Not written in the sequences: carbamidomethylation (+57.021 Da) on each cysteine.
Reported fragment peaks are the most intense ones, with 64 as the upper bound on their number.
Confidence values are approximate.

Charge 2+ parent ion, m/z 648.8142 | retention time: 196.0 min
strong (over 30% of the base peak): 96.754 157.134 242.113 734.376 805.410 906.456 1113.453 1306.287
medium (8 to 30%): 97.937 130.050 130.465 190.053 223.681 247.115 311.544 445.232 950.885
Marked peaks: 242.113: b3-H2O, 734.376: y7, 805.410: y8, 906.456: y9
Call: ASTMTASNSTVAR
Conf.: 90%
Lower-ranked matches: none
Mods: none
Molecular formula: C50H89N17O21S
Mass error: -0.1 ppm
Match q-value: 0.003
From protein: Secretory carrier-associated membrane protein (TRIADDRAFT_54284, B3RRL4)
Measured neutral mass: 1295.614 Da
Residues the ladder does not order: A1-M4, S7-R13

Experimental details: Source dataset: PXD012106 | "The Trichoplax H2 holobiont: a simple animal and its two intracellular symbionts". Biological source: Trichoplax sp. H2. Conditions of this sample: material: whole animals. Digestion was done with trypsin. Acquired on Q Exactive with HCD.